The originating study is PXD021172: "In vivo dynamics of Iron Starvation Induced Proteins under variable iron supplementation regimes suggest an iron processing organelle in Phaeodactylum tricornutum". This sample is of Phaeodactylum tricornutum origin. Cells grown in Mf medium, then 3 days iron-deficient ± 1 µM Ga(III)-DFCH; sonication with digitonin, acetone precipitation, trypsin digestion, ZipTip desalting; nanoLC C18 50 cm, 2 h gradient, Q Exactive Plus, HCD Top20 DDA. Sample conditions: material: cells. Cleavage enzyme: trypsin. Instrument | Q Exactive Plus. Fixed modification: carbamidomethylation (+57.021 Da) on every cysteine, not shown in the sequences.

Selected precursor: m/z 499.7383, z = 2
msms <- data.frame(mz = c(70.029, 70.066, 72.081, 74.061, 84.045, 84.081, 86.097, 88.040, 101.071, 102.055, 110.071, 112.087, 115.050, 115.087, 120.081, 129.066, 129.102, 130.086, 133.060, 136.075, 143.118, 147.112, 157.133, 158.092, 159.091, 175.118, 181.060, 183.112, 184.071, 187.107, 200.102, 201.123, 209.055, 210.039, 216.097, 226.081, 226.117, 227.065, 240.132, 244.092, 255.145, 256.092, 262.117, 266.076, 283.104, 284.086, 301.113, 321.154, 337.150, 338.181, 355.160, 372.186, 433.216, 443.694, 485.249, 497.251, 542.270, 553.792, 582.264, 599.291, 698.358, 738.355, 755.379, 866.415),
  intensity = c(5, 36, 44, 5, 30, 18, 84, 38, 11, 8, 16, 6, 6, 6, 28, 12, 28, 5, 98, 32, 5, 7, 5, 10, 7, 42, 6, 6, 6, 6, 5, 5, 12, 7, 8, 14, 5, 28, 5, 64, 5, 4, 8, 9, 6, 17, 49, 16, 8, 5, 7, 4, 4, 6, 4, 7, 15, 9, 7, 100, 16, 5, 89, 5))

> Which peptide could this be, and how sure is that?
DQGVGGFYR
Estimated confidence: 99%
Runners-up: n/a

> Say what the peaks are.
599.291 (y5), 755.379 (y7), 244.092 (b2), 301.113 (b3), 72.081 (imm V), 175.118 (y1), 88.040 (a1), 136.075 (imm Y), 84.045 (imm Q-NH3), 227.065 (b2-NH3), 120.081 (imm F), 284.086 (b3-NH3), 321.154 (y2-NH3), 698.358 (y6), 542.270 (y4), 226.081 (b2-H2O), 101.071 (imm Q), 158.092 (y1-NH3), 262.117 (internal GGF), 216.097 (a2), 582.264 (y5-NH3), 115.050 (internal GG), 112.087 (imm R-NH3), 283.104 (b3-H2O), 338.181 (y2), 866.415 (y8-NH3), 738.355 (y7-NH3), 485.249 (y3)